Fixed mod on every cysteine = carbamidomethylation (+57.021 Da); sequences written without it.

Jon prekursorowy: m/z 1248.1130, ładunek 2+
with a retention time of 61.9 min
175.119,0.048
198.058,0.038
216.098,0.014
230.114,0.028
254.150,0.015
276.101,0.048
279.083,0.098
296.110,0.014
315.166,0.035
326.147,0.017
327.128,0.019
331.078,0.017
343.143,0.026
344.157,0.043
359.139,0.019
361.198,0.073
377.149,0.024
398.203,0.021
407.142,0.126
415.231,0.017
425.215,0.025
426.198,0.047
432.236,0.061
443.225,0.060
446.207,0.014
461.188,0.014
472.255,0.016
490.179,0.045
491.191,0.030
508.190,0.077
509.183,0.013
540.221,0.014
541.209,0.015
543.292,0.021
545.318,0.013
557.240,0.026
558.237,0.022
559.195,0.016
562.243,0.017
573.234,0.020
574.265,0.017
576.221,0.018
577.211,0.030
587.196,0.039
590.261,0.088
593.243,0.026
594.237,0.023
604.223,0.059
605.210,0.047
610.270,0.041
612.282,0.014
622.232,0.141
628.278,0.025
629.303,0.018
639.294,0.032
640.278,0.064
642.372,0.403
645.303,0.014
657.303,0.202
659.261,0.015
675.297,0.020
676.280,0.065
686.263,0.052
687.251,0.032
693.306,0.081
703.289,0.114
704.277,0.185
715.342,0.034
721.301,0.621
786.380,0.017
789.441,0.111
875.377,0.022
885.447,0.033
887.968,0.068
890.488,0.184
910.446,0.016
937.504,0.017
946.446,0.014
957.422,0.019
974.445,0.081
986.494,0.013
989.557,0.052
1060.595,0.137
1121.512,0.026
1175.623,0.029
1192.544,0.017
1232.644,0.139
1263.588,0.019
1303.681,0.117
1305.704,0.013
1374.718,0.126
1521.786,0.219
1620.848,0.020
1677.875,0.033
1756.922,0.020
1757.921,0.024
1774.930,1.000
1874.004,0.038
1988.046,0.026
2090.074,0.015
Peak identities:
  175.12 y1
  361.20 y2
  432.24 y3
  545.32 y4
  642.37 y5
  789.44 y6
  890.49 y7
  989.56 y8
  1060.60 y9
  1175.62 y10
  1232.64 y11
  1303.68 y12
  1374.72 y13
  1521.79 y14
  1620.85 y15
  1677.88 y16
  1774.93 y17
  887.97 y17++
  1874.00 y18
  937.50 y18++
  1988.05 y19
  279.08 b2
  407.14 b3
  508.19 b4
  622.23 b5
  721.30 b6
  875.38 b8
  974.45 b9
  1121.51 b10
  1192.54 b11
  1263.59 b12
  1756.92 y17-H2O
  343.14 b3-CH4SO
  490.18 b4-H2O
  558.24 b5-CH4SO
  604.22 b5-H2O
  605.21 b5-NH3
  657.30 b6-CH4SO
  703.29 b6-H2O
  704.28 b6-NH3
  910.45 b9-CH4SO
  957.42 b9-NH3
  594.24 a5
  693.31 a6
  946.45 a9
  216.10 internal TN
  230.11 internal QT
  254.15 internal VPG
  315.17 internal TNV
  326.15 internal QTN-H2O
  344.16 internal QTN
  443.23 internal QTNV
  472.26 internal PGVFA
  543.29 internal PGVFAA
  1757.92 y17-H2O isotope
Leading candidate: M[+15.9949]MQTNVPGVFAAGDAVTFPLAWR
Assignment confidence: 70%
Could also be: MM[+15.9949]QTNVPGVFAAGDAVTFPLAWR 30%
Localization is not certain.
Taxon: Homo sapiens; Precursor neutral mass: 2494.211 Da

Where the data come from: The sample was prepared from Homo sapiens. Peptides were produced with trypsin as the protease. For these spectra the fragmentation method was HCD.